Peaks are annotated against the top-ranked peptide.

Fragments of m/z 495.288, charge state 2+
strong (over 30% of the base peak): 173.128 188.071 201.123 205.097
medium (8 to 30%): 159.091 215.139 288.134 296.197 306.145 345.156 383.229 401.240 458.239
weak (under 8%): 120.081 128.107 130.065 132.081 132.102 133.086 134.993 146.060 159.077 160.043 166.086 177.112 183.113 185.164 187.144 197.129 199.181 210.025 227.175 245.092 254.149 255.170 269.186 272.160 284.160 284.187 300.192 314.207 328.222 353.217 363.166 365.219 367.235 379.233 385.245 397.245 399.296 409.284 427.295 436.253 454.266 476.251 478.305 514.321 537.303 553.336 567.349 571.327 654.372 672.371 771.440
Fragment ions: [(173.128, "a2"), (205.097, "y1"), (201.123, "b2"), (345.156, "y3-H2O"), (159.091, "immonium W"), (383.229, "b4-H2O"), (296.197, "internal LVT-H2O"), (458.239, "y4-H2O"), (306.145, "y2"), (288.134, "y2-H2O"), (401.240, "b4"), (215.139, "internal TI"), (300.192, "b3"), (314.207, "internal LVT"), (272.160, "internal LGT"), (672.371, "y6-H2O"), (771.440, "y7-H2O"), (187.144, "internal TI-CO"), (159.077, "internal GT"), (571.327, "y5-H2O"), (183.113, "b2-H2O"), (476.251, "y4"), (363.166, "y3"), (385.245, "internal TILG"), (227.175, "internal IL"), (514.321, "b5"), (254.149, "internal LGT-H2O"), (328.222, "internal TIL"), (199.181, "internal IL-CO"), (197.129, "internal TI-H2O")]
Likeliest peptide: SLVTILGTW, probability 0.99
Formula: C47H76N10O13
Monoisotopic mass: 988.5593 Da
Backbone bonds with an ion: 7 of 8
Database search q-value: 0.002
Species: Homo sapiens
Observed mass: 988.561 Da
Peptide ends: one end was not made by the enzyme
Residues the ladder does not order: S1-L2

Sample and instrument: Sampled organism(s): Homo sapiens. Experimental condition: material: prefrontal cortex, sarkosyl-insoluble filament extract; clinical group: FTLD-TDP type C; extract: sarkosyl-insoluble, chymotrypsin digest; fraction: 3. Cleavage enzyme: chymotrypsin. MS/MS on Q Exactive Plus, fragmentation by HCD.